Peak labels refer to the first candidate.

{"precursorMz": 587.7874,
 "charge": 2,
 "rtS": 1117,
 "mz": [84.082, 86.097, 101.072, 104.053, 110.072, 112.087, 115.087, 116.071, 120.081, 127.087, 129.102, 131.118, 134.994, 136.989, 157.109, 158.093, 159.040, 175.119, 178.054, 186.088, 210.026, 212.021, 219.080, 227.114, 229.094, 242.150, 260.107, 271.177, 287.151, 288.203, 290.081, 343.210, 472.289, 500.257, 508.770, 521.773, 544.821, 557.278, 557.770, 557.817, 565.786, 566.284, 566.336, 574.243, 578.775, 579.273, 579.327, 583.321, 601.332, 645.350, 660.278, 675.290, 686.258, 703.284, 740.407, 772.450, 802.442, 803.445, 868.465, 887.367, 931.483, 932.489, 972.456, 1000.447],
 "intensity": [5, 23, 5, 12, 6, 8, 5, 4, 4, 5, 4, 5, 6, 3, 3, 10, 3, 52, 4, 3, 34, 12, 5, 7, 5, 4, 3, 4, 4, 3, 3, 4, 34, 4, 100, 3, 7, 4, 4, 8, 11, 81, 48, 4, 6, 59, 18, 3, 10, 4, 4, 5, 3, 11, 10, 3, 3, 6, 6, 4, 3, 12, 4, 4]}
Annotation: {"y(1)": 175.119, "y(2)": 288.203, "y(4)": 472.289, "y(5)": 601.332, "y(8)++": 508.770, "b(1)": 159.040, "b(2)": 290.081, "b(4)": 574.243, "b(5)": 703.284, "b(7)": 887.367, "b(8)": 1000.447, "y(1)-H2O": 157.109, "y(1)-NH3": 158.093, "y(2)-NH3": 271.177, "y(5)-H2O": 583.321, "y(6)-NH3": 740.407, "y(7)-NH3": 868.465, "y(8)-NH3++": 500.257, "b(5)-NH3": 686.258, "a(5)": 675.290, "a(8)": 972.456, "parent-NH3++": 579.273, "internal MQ": 260.107, "imm L/I": 86.097, "imm Q": 101.072, "imm M": 104.053, "imm R-NH3": 112.087}
Suggested sequence: (+43.01)-DMQREPSLR
Confidence in the match: likely

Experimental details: Sample species: Candidatus Nitrospira inopinata. For digestion, trypsin was used. Tandem mass spectra were obtained on Q Exactive HF by means of HCD fragmentation.